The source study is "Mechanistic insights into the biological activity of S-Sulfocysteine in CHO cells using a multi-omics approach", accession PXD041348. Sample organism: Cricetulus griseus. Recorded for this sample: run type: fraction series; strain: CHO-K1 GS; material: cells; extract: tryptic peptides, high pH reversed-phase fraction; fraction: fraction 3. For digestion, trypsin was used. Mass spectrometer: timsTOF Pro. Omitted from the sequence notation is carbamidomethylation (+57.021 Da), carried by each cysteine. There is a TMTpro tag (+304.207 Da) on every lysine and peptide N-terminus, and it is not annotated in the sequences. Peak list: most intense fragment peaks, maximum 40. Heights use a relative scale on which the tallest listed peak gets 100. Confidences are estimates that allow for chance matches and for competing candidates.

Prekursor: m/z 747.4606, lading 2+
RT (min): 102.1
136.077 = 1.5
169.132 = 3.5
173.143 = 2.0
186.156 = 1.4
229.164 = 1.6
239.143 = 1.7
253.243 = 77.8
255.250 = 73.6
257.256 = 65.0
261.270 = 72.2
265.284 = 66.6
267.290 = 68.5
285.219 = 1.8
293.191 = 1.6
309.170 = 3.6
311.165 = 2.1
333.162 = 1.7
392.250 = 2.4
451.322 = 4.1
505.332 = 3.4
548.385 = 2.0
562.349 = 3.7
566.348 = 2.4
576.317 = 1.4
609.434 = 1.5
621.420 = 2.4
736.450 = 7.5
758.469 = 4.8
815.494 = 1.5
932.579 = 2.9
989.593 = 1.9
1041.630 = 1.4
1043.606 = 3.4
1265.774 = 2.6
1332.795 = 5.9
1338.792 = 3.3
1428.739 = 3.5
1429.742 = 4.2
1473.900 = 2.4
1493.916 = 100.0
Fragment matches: precursor at 1493.92, y_4 at 736.45, b_5 at 758.47, y_1 at 451.32, b_3 at 562.35, b_8 at 1043.61, b_2 at 505.33, y_6 at 932.58, b_1 at 392.25, y_2 at 566.35, y_7 at 989.59, b_6 at 815.49
Peptide: SLGPVGLDK
Est. probability: 90%
Runners-up: none close
Modified residues: only the fixed ones | Monoisotopic mass: 1492.9110 Da | Share of listed intensity explained: 22% | Protein: T-complex protein 1 subunit alpha (TCP1, P18279) | Neutral mass: 1492.907 Da